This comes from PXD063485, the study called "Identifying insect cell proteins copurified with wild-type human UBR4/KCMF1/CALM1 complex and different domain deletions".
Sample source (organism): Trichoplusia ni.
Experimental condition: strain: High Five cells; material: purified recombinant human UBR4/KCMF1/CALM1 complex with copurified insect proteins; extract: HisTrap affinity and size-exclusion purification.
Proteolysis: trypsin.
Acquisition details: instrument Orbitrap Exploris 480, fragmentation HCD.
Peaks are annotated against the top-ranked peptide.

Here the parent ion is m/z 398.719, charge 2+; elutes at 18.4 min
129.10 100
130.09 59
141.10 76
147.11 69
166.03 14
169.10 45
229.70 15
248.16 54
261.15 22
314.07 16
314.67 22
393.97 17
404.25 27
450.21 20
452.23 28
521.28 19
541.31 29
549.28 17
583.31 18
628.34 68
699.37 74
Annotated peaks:
| m/z | ion |
|---|---|
| 147.11 | y1 |
| 248.16 | y2 |
| 404.25 | y4 |
| 541.31 | y5 |
| 628.34 | y6 |
| 314.67 | y6(2+) |
| 699.37 | y7 |
| 169.10 | b2 |
| 450.21 | b5 |
| 549.28 | b6 |
| 129.10 | y1-H2O |
| 130.09 | y1-NH3 |
| 141.10 | a2 |
| 521.28 | a6 |
Top hit: PASHGVTK (very high)
Modifications: none
Chemical formula: C34H57N11O11
Backbone bonds with an ion: 7 of 7
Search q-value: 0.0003
Taxon: Trichoplusia ni
Neutral mass: 795.423 Da
Cleavage: one end was not made by the enzyme
Order not fixed by the main ion series: none